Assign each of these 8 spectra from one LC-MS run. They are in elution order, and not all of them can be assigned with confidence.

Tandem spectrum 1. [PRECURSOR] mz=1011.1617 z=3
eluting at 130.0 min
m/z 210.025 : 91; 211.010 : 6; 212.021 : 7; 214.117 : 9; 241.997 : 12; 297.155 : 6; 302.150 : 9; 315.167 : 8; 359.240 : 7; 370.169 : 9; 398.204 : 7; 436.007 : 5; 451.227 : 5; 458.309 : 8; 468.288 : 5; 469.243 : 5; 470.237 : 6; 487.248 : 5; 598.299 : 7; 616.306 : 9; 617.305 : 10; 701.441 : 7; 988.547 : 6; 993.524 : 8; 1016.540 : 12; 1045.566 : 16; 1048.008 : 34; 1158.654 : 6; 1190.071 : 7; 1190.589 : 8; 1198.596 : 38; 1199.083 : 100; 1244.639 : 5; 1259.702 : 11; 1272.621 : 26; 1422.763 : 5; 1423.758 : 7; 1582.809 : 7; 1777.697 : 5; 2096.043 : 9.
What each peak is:
* 359.240 = y3 +ALR
* 458.309 = y4 +V
* 701.441 = y6 +KD
* 988.547 = y9 +ASE
* 1045.566 = y10 +G
* 1158.654 = y11 +L
* 1259.702 = y12 +T
* 1422.763 = y13 +Y
* 1582.809 = y14 +C[Carbamidomethyl]
* 1048.008 = y19^2
* 1198.596 = y22^2 +PGF
* 214.117 = b2 +VN
* 315.167 = b3 +T
* 487.248 = b5 +TA
* 1190.071 = y22-17^2
* 297.155 = b3-18
* 398.204 = b4-18
* 469.243 = b5-18
* 616.306 = b6-18
* 617.305 = b6-17
* 302.150 = int(FPG)
* 1423.758 = y13 iso1
Putative peptide: VNTTAFPGFPANTEC[Carbamidomethyl]YTLGASEKDVALR as its M+2 isotope
Confidence: very high

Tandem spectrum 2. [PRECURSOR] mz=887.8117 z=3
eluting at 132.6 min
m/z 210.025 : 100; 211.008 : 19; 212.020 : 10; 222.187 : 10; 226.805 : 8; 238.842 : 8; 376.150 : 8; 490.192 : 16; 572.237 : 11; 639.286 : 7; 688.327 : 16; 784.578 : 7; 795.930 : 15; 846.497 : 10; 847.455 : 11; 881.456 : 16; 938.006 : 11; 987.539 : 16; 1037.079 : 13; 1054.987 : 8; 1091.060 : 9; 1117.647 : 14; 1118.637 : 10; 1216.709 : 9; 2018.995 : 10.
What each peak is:
* 846.497 = y8
* 1117.647 = y11 +ASI
* 1216.709 = y12 +V
* 795.930 = y16^2
* 881.456 = y19^2 +GGG
* 938.006 = y20^2 +I
* 987.539 = y21^2 +V
* 1037.079 = y22^2 +V
* 490.192 = b4
* 688.327 = b6 +VV
* 572.237 = b5-17
* 376.150 = int(PYD)
Putative peptide: NPYDVVVIGGGPGGYVASIKAAQLGMK
Confidence: high

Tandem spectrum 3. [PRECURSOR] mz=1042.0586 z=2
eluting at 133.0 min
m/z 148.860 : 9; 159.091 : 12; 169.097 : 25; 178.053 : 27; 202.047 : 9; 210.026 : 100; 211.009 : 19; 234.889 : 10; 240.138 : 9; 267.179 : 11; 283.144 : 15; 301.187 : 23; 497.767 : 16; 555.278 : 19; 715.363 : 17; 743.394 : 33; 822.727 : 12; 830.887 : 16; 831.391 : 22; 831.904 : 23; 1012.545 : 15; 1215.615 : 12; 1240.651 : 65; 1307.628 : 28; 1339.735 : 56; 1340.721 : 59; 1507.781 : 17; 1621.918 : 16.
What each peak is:
* 743.394 = y8
* 715.363 = b7
* 1012.545 = b10 +PTV
* 1240.651 = b12 +LD
* 1339.735 = b13 +V
* 1507.781 = b15 +PA
* 497.767 = b10-18^2
* 555.278 = int(PAISAD)
Putative peptide: RAGLSTEPTVLDVPAISADGI as its M+1 isotope
Confidence: high

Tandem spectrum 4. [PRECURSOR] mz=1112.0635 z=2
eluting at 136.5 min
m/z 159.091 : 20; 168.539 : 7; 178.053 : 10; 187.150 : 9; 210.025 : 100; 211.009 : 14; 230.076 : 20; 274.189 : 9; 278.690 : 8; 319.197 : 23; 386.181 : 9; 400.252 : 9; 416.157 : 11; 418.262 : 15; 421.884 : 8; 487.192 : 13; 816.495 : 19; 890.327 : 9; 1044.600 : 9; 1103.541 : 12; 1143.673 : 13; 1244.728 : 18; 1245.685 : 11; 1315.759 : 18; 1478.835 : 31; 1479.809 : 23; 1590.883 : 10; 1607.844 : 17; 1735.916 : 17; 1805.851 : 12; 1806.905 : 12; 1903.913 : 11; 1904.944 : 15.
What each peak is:
* 319.197 = y3 +TAK
* 418.262 = y4 +V
* 816.495 = y7 +REI
* 1044.600 = y9 +ID
* 1143.673 = y10 +V
* 1244.728 = y11 +T
* 1315.759 = y12 +A
* 1478.835 = y13 +Y
* 1607.844 = y14 +E
* 1735.916 = y15 +Q
* 230.076 = b2 +NN[Deamidated]
* 416.157 = b3 +W
* 487.192 = b4 +A
* 1903.913 = b16
* 400.252 = y4-18
* 890.327 = b7-17
* 386.181 = int(WAQ)
* 159.091 = imm W
Putative peptide: NN[Deamidated]WAQEYATVIDREIVTAK as its M+1 isotope
Confidence: low
Competing matches: N[Deamidated]NWAQEYATVIDREIVTAK as its M+1 isotope - very low

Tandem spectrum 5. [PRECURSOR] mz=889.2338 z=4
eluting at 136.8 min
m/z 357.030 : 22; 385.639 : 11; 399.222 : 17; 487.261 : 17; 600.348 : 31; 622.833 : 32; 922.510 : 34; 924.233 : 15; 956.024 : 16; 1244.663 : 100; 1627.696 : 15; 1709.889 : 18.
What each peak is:
* 1244.663 = y12
* 622.833 = y12^2
* 922.510 = y18^2
* 399.222 = b4
* 1709.889 = b16
* 600.348 = int(PFGGKI)
Putative peptide: ALVDPTEQRLIDSASLPFGGKIPPFGTTIGIGER as its M+1 isotope
Confidence: low

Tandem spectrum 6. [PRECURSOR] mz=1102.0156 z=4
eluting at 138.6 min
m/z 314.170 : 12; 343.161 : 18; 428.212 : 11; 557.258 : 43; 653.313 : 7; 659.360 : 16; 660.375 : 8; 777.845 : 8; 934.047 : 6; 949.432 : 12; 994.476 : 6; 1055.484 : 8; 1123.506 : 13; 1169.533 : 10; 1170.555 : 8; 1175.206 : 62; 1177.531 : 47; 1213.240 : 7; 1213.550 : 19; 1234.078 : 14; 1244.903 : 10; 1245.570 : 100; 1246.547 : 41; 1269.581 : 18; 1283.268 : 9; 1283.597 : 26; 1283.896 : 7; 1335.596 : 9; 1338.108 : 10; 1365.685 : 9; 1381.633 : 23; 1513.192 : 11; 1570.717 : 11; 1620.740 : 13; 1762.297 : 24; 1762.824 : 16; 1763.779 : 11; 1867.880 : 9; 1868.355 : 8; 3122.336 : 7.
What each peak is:
* 659.360 = y5
* 994.476 = y8 +YGD
* 1123.506 = y9 +E
* 1335.596 = y11 +PD
* 949.432 = y16^2
* 1055.484 = y18^2 +PD
* 1177.531 = y20^2 +PF
* 1234.078 = y21^2 +L
* 1269.581 = y22^2 +A
* 1338.108 = y23^2 +H
* 1381.633 = y24^2 +S
* 1620.740 = y28^2
* 1762.297 = y30^2 +PW
* 1175.206 = y30^3
* 1213.240 = y31^3 +N
* 1867.880 = y32^2 +P
* 1245.570 = y32^3
* 1283.268 = y33^3 +L
* 314.170 = b3 +DVV
* 428.212 = b4 +N
* 557.258 = b5 +E
* 3122.336 = y27-17
* 653.313 = b6-17
* 343.161 = int(VNE)
* 1283.597 = y33^3 iso1
Putative peptide: DVVNELPNPWTDYVSHALPFPDRDAGYPDEYGDIGQWR as its M+1 isotope
Confidence: high

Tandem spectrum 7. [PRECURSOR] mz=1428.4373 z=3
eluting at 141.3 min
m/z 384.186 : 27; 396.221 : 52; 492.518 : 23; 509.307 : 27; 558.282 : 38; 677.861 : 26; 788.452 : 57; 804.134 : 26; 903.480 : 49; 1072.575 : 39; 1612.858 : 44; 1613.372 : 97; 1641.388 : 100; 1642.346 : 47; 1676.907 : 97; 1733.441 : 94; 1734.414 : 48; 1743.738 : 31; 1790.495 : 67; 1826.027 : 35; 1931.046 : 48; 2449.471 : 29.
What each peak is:
* 788.452 = y6
* 903.480 = y7 +D
* 558.282 = y9^2 +PD
* 1072.575 = y18^2
* 1641.388 = y30^2
* 1676.907 = y31^2 +A
* 1733.441 = y32^2 +L
* 1931.046 = y36^2
* 384.186 = int(TPNA)
* 396.221 = int(PNAI)
* 509.307 = int(PNAIL)
Putative peptide: STMTPNAILAGPVVLSITGQSVPVVLNPYFVPDDTWGIRR as its M+2 isotope
Confidence: low

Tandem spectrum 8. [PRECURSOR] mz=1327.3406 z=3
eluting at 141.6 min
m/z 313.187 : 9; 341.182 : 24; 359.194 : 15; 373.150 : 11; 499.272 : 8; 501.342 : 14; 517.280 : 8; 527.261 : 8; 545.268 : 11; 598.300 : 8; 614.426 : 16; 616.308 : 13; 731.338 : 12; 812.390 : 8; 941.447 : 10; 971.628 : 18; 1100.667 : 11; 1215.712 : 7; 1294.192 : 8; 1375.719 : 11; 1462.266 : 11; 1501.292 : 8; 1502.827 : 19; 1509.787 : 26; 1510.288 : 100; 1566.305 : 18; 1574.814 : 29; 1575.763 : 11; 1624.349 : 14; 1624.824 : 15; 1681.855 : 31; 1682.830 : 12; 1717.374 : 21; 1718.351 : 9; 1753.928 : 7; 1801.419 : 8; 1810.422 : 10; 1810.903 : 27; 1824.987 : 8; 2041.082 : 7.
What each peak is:
* 501.342 = y4
* 614.426 = y5 +L
* 971.628 = y8 +PFI
* 1100.667 = y9 +E
* 1215.712 = y10 +D
* 1502.827 = y13 +SSL
* 1753.928 = y15 +NH
* 1824.987 = y16 +A
* 2041.082 = y18 +SQ[Deamidated]
* 1294.192 = y23^2
* 1375.719 = y24^2 +Y
* 1510.288 = y27^2 +PTA
* 1574.814 = y28^2 +E
* 1624.349 = y29^2 +V
* 1681.855 = y30^2 +D
* 1717.374 = y31^2 +A
* 1810.422 = y32^2 +W
* 359.194 = b4
* 545.268 = b5 +W
* 616.308 = b6 +A
* 731.338 = b7 +D
* 1575.763 = b15
* 1501.292 = y27-18^2
* 1566.305 = y28-17^2
* 1801.419 = y32-18^2
* 341.182 = b4-18
* 527.261 = b5-18
* 598.300 = b6-18
* 812.390 = b8-18
* 941.447 = b9-18
* 517.280 = a5
* 313.187 = int(ALQ)
* 373.150 = int(WAD)
Putative peptide: SGTIWADVEPTAYALQYASQ[Deamidated]ANHSSLDEPFILQLLK as its M+2 isotope
Confidence: low
Competing matches: SGTIWADVEPTAYALQ[Deamidated]YASQANHSSLDEPFILQLLK as its M+2 isotope - very low; SGTIWADVEPTAYALQYASQAN[Deamidated]HSSLDEPFILQLLK as its M+2 isotope - very low

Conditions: The study covers Leishmania tarentolae and Trypanosoma cruzi cruzi. Peptides were generated by digestion with trypsin. Instrument used: Q Exactive.